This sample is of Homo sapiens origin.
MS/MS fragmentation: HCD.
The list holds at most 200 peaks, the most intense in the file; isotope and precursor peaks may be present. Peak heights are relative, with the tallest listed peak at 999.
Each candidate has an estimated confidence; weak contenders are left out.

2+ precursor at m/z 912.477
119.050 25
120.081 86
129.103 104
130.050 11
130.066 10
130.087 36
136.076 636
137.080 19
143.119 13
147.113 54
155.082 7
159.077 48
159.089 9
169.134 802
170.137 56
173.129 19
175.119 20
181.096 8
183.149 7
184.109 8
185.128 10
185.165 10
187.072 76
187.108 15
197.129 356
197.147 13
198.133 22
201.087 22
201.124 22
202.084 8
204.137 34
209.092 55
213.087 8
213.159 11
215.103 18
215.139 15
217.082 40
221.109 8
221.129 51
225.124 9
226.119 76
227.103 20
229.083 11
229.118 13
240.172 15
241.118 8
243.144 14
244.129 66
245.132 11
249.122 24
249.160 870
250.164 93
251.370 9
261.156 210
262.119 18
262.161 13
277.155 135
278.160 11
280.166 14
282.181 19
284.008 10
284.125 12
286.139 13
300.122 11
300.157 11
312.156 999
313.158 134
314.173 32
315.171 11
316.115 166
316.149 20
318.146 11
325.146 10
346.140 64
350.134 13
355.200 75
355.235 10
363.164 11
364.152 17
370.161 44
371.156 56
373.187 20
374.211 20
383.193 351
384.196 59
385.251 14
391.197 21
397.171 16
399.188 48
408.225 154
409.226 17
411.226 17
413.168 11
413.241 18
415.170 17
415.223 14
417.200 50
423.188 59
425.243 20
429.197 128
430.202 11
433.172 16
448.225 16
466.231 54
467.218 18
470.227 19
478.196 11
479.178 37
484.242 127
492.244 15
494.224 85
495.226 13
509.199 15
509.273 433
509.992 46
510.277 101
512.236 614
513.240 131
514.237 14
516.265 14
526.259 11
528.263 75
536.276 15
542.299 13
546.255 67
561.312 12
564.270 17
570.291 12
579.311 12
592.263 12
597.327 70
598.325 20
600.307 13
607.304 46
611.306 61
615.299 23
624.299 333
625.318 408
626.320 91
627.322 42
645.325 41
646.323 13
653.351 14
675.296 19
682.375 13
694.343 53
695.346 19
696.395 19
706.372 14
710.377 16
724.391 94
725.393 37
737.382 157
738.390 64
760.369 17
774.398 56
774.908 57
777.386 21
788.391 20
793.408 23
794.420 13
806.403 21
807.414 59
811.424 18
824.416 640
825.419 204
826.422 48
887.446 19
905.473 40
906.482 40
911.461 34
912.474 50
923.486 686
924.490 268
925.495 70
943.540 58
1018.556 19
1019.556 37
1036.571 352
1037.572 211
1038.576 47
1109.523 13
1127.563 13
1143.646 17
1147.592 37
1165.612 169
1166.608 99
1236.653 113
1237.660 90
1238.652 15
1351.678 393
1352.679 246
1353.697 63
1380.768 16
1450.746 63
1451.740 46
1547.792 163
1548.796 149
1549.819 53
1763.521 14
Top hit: YIPVDAEIVSIDTFNK
Probability: 99%
Modifications: none; Monoisotopic mass: 1822.9353 Da; Matched intensity: 82%; Bonds covered: 14 of 15; Source protein: KICSTOR complex protein kaptin (KPTN, Q9Y664); Taxon: Homo sapiens; Order not fixed by the main ion series: Y1-I2
Peak labels:
- 120.081: F immonium
- 129.103: y1-H2O
- 130.087: y1-NH3
- 136.076: Y immonium
- 137.080: Y immonium iso1
- 147.113: y1
- 159.077: int(DA-CO)
- 169.134: int(PV-CO)
- 170.137: int(PV-CO) iso1
- 173.129: int(SI-CO)
- 185.165: int(IV-CO)
- 187.072: int(DA)
- 187.108: int(VS)
- 197.129: int(PV)
- 198.133: int(PV) iso1
- 201.087: int(AE)
- 201.124: int(SI)
- 213.159: int(IV)
- 215.103: int(VD)
- 217.082: int(DT)
- 221.129: int(TF-CO)
- 229.118: int(ID)
- 243.144: y2-H2O
- 244.129: y2-NH3
- 245.132: y2-NH3 iso1
- 249.122: int(TF)
- 249.160: a2
- 250.164: a2 iso1
- 261.156: y2
- 262.119: int(FN)
- 262.161: y2 iso1
- 277.155: b2
- 278.160: b2 iso1
- 286.139: int(VDA)
- 312.156: int(PVD)
- 313.158: int(PVD) iso1
- 314.173: int(AEI)
- 316.115: int(DAE)
- 316.149: int(SID)
- 346.140: int(DTF-H2O)
- 364.152: int(DTF)
- 374.211: b3
- 383.193: int(PVDA)
- 384.196: int(PVDA) iso1
- 391.197: y3-NH3
- 408.225: y3
- 409.226: y3 iso1
- 413.241: int(AEIV)
- 415.223: int(VSID)
- 417.200: int(SIDT)
- 425.243: int(IPVD)
- 429.197: int(DAEI)
- 430.202: int(DAEI) iso1
- 478.196: int(DTFN)
- 492.244: y4-NH3
- 509.273: y4
- 510.277: y4 iso1
- 512.236: int(PVDAE)
- 513.240: int(PVDAE) iso1
- 570.291: b5-H2O
- 624.299: y5
- 625.318: int(PVDAEI)
- 626.320: int(PVDAEI) iso1
- 627.322: int(PVDAEI) iso2
- 737.382: y6
- 738.390: y6 iso1
- 774.398: y14^2+
- 788.391: b7
- 806.403: y7-H2O
- 824.416: y7
- 825.419: y7 iso1
- 826.422: y7 iso2
- 905.473: y8-H2O
- 906.482: y8-H2O iso1
- 912.474: prec^2+
- 923.486: y8
- 924.490: y8 iso1
- 925.495: y8 iso2
- 1018.556: y9-H2O
- 1036.571: y9
- 1037.572: y9 iso1
- 1038.576: y9 iso2
- 1147.592: y10-H2O
- 1165.612: y10
- 1166.608: y10 iso1
- 1236.653: y11
- 1237.660: y11 iso1
- 1351.678: y12
- 1352.679: y12 iso1
- 1450.746: y13
- 1451.740: y13 iso1
- 1547.792: y14
- 1548.796: y14 iso1